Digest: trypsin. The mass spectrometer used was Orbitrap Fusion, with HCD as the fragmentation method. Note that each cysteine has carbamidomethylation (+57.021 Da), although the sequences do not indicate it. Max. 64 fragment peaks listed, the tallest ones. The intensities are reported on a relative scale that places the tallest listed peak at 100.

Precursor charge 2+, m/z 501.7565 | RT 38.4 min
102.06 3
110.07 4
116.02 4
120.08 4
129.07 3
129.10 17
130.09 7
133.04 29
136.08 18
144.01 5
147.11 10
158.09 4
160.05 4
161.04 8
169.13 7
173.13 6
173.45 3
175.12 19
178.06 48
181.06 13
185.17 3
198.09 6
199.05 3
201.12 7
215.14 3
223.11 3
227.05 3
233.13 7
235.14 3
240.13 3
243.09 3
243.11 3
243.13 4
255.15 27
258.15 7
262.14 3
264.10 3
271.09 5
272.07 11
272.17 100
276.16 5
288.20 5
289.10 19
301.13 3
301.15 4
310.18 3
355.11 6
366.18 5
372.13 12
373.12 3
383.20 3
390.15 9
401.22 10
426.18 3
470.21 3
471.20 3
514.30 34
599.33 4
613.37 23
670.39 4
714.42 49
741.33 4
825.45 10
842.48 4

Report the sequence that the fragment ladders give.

The uncharged mass of the precursor at m/z 501.7565 (2+) is 1001.498 Da.

y series, read from the C-terminus, beginning at water plus a proton (19.018):
y1 175.12: +156.10 = R
y2 272.17: +97.05 = P
y3 401.22: +129.05 = E
y4 514.30: +113.08 = L/I
y5 613.37: +99.07 = V
y6 714.42: +101.05 = T
y7 842.48: +128.06 = Q
Last y ion to whole peptide (MH+): 160.03 = C(+57.02)

The b-ion series, read from the N-terminus, with a start of 1.007 (one proton):
b2 289.10: +288.09 = a gap that may be C(+57.02) + Q (this step gives no order)
b3 390.15: +101.05 = T

The peptide assignment is CQTVIEPR, for which the calculated mass is 1001.496 Da. Caveat: nothing in these steps tells L from I.

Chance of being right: 99%
Assigned peaks: imm E (102.06), a1 (133.04), y1-NH3 (158.09), int. TV-CO (173.13), y1 (175.12), int. TV (201.12), int. IE-CO (215.14), int. IE (243.13), y2-NH3 (255.15), b2-H2O (271.09), b2-NH3 (272.07), y2 (272.17), b2 (289.10), b3-H2O (372.13), b3-NH3 (373.12), y3-H2O (383.20), b3 (390.15), y3 (401.22), b4-H2O (471.20), y4 (514.30), y5 (613.37), y6 (714.42), y7-NH3 (825.45), y7 (842.48)